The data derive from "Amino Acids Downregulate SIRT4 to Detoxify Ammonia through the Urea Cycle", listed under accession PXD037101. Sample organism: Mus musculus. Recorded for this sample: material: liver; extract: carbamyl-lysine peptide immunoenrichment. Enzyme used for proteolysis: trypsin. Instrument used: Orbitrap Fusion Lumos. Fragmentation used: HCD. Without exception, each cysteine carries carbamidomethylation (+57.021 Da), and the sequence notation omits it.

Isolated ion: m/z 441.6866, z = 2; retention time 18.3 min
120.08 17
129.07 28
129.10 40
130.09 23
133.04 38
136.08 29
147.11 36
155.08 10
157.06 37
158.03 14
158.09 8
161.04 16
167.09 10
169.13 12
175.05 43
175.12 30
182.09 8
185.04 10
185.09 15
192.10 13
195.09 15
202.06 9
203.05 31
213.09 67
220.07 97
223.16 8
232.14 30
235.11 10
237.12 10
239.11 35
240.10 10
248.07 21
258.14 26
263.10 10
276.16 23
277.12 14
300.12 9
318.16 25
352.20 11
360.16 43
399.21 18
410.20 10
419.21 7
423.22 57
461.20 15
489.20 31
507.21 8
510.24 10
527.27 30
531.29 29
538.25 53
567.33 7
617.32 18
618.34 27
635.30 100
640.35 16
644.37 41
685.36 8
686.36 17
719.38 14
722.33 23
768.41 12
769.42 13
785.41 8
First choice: CSPDFEK [0.99]
Modified residues: only the fixed ones
Calculated monoisotopic mass: 881.3589 Da
Intensity explained: 44%
Bond coverage: 6 of 6
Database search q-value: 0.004
Organism: Mus musculus
Neutral mass: 881.359 Da
Residues the ladder does not order: none
Peak labels: y5 at 635.30, a2 at 220.07, y3 at 423.22, y4 at 538.25, PDF internal at 360.16, y1-H2O at 129.10, a1 at 133.04, y1 at 147.11, PDFE internal at 489.20, y2-H2O at 258.14, y5 2+ at 318.16, y2 at 276.16, y1-NH3 at 130.09, y6 at 722.33, b2 at 248.07, immonium F at 120.08, SPD internal at 300.12